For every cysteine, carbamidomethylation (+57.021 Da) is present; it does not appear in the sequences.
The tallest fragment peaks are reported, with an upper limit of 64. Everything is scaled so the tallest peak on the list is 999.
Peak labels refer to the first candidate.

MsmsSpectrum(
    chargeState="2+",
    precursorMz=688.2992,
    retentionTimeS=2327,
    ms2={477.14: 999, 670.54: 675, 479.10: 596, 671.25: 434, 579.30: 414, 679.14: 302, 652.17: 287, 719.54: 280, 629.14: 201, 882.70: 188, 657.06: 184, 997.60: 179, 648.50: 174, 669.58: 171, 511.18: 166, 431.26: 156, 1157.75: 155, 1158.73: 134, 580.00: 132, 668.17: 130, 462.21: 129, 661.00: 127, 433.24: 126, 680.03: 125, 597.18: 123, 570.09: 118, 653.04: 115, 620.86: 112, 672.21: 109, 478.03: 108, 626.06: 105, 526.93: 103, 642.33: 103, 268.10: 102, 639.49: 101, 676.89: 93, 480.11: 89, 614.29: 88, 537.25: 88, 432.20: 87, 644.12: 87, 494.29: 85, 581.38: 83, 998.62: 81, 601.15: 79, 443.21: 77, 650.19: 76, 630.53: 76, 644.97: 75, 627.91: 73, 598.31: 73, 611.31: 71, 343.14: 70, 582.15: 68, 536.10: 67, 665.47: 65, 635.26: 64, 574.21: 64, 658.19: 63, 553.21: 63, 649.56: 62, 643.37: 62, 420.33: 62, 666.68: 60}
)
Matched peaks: 462.21 (y4) | 648.50 (y6) | 719.54 (y7) | 882.70 (y8) | 997.60 (y9) | 1157.75 (y10) | 579.30 (y10++) | 494.29 (b4) | 630.53 (y6-H2O) | 639.49 (b5-H2O) | 679.14 (precursor-H2O++) | 649.56 (y6 isotope) | 998.62 (y9 isotope) | 1158.73 (y10 isotope)
Suggested sequence: SMCDYASVEVSK, probability 99%
Mods: only the fixed ones | Chemical formula: C56H90N14O22S2 | Calculated mass: 1374.5796 Da | Bonds covered: 6 of 11 | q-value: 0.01 | From protein: Transcriptional repressor CTCF (CTCF, P49711) | Measured neutral mass: 1374.584 Da | Termini: one end was not made by the enzyme

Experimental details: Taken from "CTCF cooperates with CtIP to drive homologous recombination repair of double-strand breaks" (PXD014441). Biological source: Homo sapiens. The sample: strain: HEK293T; material: cells; genotype: transient expression of SFB-tagged CTCF; treatment: untreated; dose: 0 Gy; extract: SFB tandem affinity pull-down (streptavidin, S-protein), in-gel trypsin digest. Digestion protease: trypsin. Run on Orbitrap Fusion Lumos, fragmented with CID. Fragment masses are of low resolution, good to about 0.5 m/z.